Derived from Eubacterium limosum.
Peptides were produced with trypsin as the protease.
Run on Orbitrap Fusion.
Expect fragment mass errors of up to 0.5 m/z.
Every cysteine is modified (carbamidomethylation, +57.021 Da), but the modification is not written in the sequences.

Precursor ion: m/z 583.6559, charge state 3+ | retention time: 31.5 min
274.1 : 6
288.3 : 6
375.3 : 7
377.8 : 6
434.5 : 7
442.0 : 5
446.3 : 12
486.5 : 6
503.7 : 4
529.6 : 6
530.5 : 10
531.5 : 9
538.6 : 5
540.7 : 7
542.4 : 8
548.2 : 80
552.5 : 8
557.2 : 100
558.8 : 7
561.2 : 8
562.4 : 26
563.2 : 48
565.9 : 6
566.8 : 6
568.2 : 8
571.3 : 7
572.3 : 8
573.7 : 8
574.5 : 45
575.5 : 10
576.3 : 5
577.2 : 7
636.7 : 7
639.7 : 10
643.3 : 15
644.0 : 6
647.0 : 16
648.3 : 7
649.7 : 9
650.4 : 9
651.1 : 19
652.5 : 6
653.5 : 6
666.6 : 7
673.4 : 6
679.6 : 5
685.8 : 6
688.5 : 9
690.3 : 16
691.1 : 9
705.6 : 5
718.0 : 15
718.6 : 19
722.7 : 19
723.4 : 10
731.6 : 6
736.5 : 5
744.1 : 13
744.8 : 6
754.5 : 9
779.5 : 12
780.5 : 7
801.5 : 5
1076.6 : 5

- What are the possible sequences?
  YVTIISGDVGAVQASIR
Reliability: 0.99

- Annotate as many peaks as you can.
  y2 (288.3) | y3 (375.3) | y4 (446.3) | a5 (562.4) | b5-H2O (572.3) | y5 (574.5) | y5 isotope (575.5) | b13++ (652.5) | y6 (673.4) | b15-H2O++ (722.7) | b15++ (731.6) | y15++ (744.1) | y8 (801.5) | b11 (1076.6)